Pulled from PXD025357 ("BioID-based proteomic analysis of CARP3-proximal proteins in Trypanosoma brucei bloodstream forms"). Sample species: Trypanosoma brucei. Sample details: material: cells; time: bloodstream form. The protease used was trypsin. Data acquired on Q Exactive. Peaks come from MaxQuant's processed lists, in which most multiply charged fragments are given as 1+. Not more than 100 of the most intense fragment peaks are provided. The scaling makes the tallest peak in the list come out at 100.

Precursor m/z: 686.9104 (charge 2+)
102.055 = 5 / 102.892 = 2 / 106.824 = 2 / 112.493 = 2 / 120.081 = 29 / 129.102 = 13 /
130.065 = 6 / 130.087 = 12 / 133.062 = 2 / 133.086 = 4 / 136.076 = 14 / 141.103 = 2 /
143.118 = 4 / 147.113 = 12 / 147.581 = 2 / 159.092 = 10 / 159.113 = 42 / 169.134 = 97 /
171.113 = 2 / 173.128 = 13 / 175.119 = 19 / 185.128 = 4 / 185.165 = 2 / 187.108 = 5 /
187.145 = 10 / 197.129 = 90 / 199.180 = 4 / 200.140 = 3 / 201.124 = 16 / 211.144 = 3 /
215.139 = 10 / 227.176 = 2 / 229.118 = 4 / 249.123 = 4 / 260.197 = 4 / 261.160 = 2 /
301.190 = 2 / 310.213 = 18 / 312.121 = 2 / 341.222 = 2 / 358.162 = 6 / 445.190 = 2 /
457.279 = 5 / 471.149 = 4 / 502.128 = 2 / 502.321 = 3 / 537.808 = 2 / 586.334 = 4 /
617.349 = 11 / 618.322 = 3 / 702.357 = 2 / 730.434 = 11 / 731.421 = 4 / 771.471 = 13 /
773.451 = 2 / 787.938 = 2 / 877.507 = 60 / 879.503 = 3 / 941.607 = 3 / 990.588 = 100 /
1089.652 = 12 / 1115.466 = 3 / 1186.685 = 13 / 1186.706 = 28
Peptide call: SVPVIFLDELLK, probability 99%
Modified residues: none; Explained intensity: 76%; Bond coverage: 9 of 11; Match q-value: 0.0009; Termini: one end was not made by the enzyme; Order not shown by the fragments: S1-V2, E9-L10
Peak annotations: y1 147.11 | y2 260.20 | y4 502.32 | y5 617.35 | y6 730.43 | y7 877.51 | y8 990.59 | y9 1089.65 | y10 1186.71 | b2 187.11 | y1-H2O 129.10 | y1-NH3 130.09 | a2 159.11 | int(VP-CO) 169.13 | int(VP) 197.13 | int(LL-CO) 199.18 | int(LD-CO) 201.12 | int(LL) 227.18 | int(LD) 229.12 | int(IF) 261.16 | int(PVI) 310.21 | int(LDE) 358.16 | int(PVIF) 457.28 | E immonium 102.06 | F immonium 120.08